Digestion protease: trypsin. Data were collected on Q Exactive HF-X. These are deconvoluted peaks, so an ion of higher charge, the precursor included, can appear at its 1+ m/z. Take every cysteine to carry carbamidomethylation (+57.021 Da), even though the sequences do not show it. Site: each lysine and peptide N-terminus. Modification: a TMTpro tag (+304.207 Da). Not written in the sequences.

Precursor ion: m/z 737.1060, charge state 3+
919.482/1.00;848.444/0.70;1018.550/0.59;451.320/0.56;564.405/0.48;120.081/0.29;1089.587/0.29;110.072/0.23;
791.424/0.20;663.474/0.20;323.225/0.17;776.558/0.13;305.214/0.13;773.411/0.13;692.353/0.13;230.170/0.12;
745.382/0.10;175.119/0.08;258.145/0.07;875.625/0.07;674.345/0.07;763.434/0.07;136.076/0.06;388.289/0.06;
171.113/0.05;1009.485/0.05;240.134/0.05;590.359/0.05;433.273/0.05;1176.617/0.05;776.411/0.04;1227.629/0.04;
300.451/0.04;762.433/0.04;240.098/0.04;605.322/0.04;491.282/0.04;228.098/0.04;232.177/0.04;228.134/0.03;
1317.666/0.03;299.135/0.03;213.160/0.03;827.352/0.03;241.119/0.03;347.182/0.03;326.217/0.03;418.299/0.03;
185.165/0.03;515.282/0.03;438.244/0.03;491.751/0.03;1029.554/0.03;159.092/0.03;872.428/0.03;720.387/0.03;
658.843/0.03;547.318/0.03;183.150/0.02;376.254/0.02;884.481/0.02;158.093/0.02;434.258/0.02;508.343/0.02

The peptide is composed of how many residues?
17 residues long.

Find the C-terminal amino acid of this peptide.
Lysine (K).

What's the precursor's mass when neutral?
Subtract 1.00728 from the m/z and multiply the result by 3: 2208.296 Da.

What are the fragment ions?
- 451.320: y1
- 564.405: y2
- 663.474: y3
- 776.558: y4
- 875.625: y5
- 376.254: b1
- 491.282: b2
- 605.322: b3
- 692.353: b4
- 791.424: b5
- 848.444: b6
- 919.482: b7
- 1018.550: b8
- 1089.587: b9
- 1176.617: b10
- 508.343: y7-H2O++
- 674.345: b4-H2O
- 773.411: b5-H2O
- 1317.666: b12-NH3
- 171.113: int. AV
- 185.165: int. VL-CO
- 213.160: int. VL
- 228.134: int. VGA
- 240.134: int. VAS-H2O
- 258.145: int. VAS
- 305.214: cleaved tag

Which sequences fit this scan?
ADNSVGAVASSAVLVIK
Confidence: firm
Could also be: none found

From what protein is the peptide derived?
Titin (TTN, Q8WZ42), residues 8021 to 8037.

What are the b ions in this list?
b1, b2, b3, b4, b5, b6, b7, b8, b9 and b10.

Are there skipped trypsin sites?
None present.

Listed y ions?
y1, y2, y3, y4 and y5.